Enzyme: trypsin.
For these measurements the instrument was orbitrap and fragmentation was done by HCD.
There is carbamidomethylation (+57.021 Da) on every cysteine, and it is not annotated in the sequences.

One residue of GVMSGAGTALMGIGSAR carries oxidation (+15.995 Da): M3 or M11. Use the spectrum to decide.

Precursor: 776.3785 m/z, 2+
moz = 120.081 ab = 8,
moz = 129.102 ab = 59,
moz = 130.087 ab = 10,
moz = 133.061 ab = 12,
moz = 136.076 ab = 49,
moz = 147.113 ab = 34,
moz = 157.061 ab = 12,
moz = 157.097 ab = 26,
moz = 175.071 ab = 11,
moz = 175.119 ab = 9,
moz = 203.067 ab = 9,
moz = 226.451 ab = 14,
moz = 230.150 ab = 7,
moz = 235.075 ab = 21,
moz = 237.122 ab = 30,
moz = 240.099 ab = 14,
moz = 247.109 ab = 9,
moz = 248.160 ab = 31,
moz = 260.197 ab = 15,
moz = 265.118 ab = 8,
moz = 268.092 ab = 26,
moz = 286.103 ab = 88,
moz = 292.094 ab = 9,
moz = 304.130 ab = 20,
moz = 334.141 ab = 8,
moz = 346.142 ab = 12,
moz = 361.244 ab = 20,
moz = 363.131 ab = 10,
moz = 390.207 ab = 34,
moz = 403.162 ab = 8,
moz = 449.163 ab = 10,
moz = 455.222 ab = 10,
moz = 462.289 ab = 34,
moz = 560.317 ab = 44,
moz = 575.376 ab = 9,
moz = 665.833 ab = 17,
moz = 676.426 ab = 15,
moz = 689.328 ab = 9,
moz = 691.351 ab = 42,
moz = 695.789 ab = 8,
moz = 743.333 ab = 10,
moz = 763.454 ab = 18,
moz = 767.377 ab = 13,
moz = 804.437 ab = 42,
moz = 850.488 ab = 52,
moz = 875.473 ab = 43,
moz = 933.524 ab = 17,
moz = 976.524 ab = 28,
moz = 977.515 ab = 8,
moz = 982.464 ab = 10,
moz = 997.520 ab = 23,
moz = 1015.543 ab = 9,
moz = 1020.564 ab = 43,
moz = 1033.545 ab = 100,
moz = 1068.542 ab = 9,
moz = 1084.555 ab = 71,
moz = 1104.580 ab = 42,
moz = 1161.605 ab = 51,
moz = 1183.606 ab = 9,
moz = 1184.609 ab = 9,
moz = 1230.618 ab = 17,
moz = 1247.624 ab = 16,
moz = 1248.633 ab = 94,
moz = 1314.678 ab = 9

The observation of y11 at 1033.545, y13 at 1161.605 and y14 at 1248.633 is consistent with M3 and inconsistent with M11. The modified site is M3, giving GVM[+15.9949]SGAGTALMGIGSAR.

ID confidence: 0.90
Fragment matches: [(129.102, "a2"), (157.097, "b2"), (175.119, "y1"), (235.075, "internal M[+15.9949]S"), (247.109, "internal VM[+15.9949]"), (292.094, "internal M[+15.9949]SG"), (304.130, "b3"), (334.141, "internal VM[+15.9949]S"), (363.131, "internal M[+15.9949]SGA"), (390.207, "y4"), (455.222, "b6-CH4SO"), (560.317, "y6"), (689.328, "y15-H2O²⁺"), (691.351, "y7"), (767.377, "prec-H2O²⁺"), (804.437, "y8"), (875.473, "y9"), (976.524, "y10"), (1015.543, "y11-H2O"), (1033.545, "y11"), (1104.580, "y12"), (1161.605, "y13"), (1230.618, "y14-H2O"), (1248.633, "y14")]
Further peaks fit a co-eluting peptide: DSTYSM[+15.9949]SSTLTLTK/2 at m/z 775.86, with y1 147.113, b2 203.067, y2 248.160, y3 361.244, y4 462.289, y5 575.376, y6 676.426, y7 763.454, y8 850.488, y9 997.520, y10 1084.555